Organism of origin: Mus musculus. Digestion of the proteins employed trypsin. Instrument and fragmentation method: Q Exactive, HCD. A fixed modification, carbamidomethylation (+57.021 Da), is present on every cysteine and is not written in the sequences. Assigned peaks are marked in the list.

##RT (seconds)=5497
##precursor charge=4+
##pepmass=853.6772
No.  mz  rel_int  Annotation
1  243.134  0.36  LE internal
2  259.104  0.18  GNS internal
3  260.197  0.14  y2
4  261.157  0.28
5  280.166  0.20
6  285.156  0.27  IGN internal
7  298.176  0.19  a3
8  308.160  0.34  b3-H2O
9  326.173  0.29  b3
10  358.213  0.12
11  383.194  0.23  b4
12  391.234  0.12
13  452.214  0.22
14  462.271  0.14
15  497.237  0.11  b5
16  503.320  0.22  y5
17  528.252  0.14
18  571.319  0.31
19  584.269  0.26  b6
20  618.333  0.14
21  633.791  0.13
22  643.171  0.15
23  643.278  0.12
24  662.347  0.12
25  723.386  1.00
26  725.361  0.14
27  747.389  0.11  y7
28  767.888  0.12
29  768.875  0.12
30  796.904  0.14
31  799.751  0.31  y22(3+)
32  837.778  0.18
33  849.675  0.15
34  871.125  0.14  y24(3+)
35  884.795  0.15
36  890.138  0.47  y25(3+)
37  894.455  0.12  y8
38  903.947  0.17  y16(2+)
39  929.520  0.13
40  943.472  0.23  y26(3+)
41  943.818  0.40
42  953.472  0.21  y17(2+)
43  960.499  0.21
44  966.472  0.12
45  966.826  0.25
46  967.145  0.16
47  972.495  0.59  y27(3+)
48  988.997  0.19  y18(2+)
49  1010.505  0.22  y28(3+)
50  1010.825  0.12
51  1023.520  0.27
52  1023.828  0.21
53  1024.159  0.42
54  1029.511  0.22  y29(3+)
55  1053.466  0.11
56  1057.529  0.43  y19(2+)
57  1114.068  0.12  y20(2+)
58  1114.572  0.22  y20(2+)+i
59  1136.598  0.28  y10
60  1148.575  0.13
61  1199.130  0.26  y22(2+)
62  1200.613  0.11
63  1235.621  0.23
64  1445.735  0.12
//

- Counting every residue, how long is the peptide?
  Length: 32 residues.

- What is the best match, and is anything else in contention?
  [Gln->pyro-Glu]-QTIGNSCGTIGLIHAVANNQDKLEFEDGSVLK, probability 99%

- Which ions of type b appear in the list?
  b3, b4, b5 and b6.

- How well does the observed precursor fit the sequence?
  The calculated m/z is 853.6767, so the error is +0.6 ppm.

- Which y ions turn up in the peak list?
  y2, y5, y7, y8, y10, y16, y17, y18, y19, y20, y22, y24, y25, y26, y27, y28 and y29.

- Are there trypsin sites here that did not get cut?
  The missed-cleavage count is 1, with no cut after K22.